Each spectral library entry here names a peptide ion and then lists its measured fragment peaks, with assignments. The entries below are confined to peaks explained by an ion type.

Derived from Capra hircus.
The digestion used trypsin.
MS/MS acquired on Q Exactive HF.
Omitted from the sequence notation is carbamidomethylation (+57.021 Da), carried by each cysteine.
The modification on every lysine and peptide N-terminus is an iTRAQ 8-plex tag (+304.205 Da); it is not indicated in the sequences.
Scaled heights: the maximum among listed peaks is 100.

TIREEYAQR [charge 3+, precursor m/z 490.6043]
  "101.071","37" Imm-Q
  "102.055","32" Imm-E
  "112.087","35" Imm-R-NH3
  "136.076","61" Imm-Y
  "158.093","27" y1-NH3+
  "175.119","100" y1+
  "286.151","14" y2-NH3+
  "374.215","22" y3+
  "406.256","35" b1+
  "467.267","82" b5++
  "537.278","43" y4+
  "548.799","36" b6++
  "584.320","14" b7++
  "666.320","27" y5+
  "795.366","32" y6+
  "934.435","17" y7-NH3+
Certainty: 0.99

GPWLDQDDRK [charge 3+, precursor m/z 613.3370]
  "159.091","25" Imm-W
  "304.211","38" y2++
  "305.209","31" cleaved tag
  "361.724","53" y3++
  "362.229","100" b1+
  "451.315","49" y1+
  "483.266","40" y5++
  "617.372","24" a3+
  "645.362","22" b3+
  "1080.546","23" y6+
Certainty: 0.99

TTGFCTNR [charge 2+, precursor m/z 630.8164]
  "112.087","24" Imm-R-NH3
  "133.043","21" Imm-C(cam)
  "158.093","18" y1-NH3+
  "175.119","100" y1+
  "272.136","15" y2-NH3+
  "406.258","13" b1+
  "533.212","16" y4-NH3+
  "550.236","16" y4+
  "564.324","16" b3+
  "621.813","14" prec-H2O++
  "697.311","14" y5+
  "711.407","18" b4+
  "754.333","27" y6+
  "855.376","43" y7+
Certainty: 0.99

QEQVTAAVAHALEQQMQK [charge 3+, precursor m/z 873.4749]
  "101.072","7" Imm-Q
  "110.071","100" Imm-H
  "181.108","11" int(AH-CO)
  "209.103","17" int(AH)
  "280.138","7" int(AHA)
  "305.210","9" cleaved tag
  "433.266","21" b1+
  "451.314","20" y1+
  "562.324","14" b2+
  "670.364","15" b10++
  "690.369","15" b3+
  "705.880","14" b11++
  "710.410","7" y3+
  "789.442","13" b4+
  "826.943","7" b13++
  "890.480","10" b5+
  "961.519","17" b6+
  "1032.565","33" b7+
  "1131.631","24" b8+
  "1202.662","35" b9+
  "1208.672","6" y7+
  "1279.682","7" y8+
Certainty: 0.99